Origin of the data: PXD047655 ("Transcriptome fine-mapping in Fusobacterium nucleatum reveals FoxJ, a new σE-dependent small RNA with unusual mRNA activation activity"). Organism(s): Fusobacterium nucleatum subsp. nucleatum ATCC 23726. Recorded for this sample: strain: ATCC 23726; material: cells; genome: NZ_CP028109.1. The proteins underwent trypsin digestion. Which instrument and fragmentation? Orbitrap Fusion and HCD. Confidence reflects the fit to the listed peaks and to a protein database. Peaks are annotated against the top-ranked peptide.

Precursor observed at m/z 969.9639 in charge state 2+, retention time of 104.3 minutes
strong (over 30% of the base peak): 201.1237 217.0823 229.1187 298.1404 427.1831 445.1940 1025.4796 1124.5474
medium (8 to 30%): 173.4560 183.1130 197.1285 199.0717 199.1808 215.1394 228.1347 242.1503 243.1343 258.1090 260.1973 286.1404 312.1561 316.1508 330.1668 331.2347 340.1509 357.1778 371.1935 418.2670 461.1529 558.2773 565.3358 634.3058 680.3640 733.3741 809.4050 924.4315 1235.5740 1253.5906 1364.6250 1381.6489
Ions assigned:
m/z 260.1973: y2
m/z 331.2347: y3
m/z 418.2670: y4
m/z 565.3358: y5
m/z 680.3640: y6
m/z 809.4050: y7
m/z 924.4315: y8
m/z 1025.4796: y9
m/z 1124.5474: y10
m/z 1253.5906: y11
m/z 1381.6489: y12
m/z 229.1187: b2
m/z 316.1508: b3
m/z 445.1940: b4
m/z 558.2773: b5
m/z 1235.5740: y11-H2O
m/z 1364.6250: y12-NH3
m/z 298.1404: b3-H2O
m/z 427.1831: b4-H2O
m/z 201.1237: a2
m/z 199.0717: internal SE-H2O
m/z 215.1394: internal EI-CO
m/z 217.0823: internal SE
m/z 242.1503: internal IQ
m/z 243.1343: internal EI
m/z 258.1090: internal QE
m/z 312.1561: internal ISE-H2O
m/z 330.1668: internal ISE
m/z 357.1778: internal QEV
m/z 371.1935: internal EIQ
m/z 461.1529: internal TDED
Rank 1: DISEIQEVTDEDFSAIK
Conf.: high
Modifications: none
Molecular formula: C83H131N19O34
Monoisotopic mass: 1937.9106 Da
Error: +1.4 ppm
Intensity explained: 87%
Protein match: DNA integrity scanning protein DisA (disA, Q8RGW9)
Protein positions: 309-325
Species: Fusobacterium nucleatum
Order not shown by the fragments: D1-I2, I16-K17